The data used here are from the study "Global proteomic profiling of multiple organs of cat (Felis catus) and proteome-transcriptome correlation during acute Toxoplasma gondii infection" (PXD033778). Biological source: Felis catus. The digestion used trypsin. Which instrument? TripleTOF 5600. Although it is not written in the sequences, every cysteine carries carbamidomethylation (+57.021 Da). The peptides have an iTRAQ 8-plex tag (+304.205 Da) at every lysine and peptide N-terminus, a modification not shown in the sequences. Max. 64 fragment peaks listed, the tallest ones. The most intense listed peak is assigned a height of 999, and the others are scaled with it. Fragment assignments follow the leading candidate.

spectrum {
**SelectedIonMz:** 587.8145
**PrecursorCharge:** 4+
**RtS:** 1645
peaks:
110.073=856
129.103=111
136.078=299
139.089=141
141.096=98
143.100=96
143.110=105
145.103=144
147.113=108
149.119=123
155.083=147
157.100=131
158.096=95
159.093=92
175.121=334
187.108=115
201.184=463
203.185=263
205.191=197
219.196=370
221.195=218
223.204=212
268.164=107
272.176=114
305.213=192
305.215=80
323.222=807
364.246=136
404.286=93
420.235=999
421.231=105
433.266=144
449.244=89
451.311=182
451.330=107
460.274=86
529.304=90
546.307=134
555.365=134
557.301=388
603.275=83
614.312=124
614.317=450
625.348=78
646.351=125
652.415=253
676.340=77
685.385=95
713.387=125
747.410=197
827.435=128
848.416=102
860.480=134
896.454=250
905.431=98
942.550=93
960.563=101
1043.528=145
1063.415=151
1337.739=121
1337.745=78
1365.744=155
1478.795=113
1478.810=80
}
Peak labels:
- y1 +R, 175.121
- y6, 646.351
- y7 +T, 747.410
- y8 +I, 860.480
- b1 +Q, 433.266
- b4 +YHD, 848.416
- b5 +G, 905.431
- y13-H2O 2+, 713.387
- immonium H, 110.073
- immonium Y, 136.078
- cleaved tag, 305.213
Putative IDs:
1. QYHDGLSHFVITSVSPTR - good, 90%
Chemical formula: C98[13C]7H162N29[15N]O31
Bond coverage: 7 of 17
Species: Felis catus
Measured neutral mass: 2347.229 Da
Order not fixed by the main ion series: Y2-D4, L6-V10, S13-T17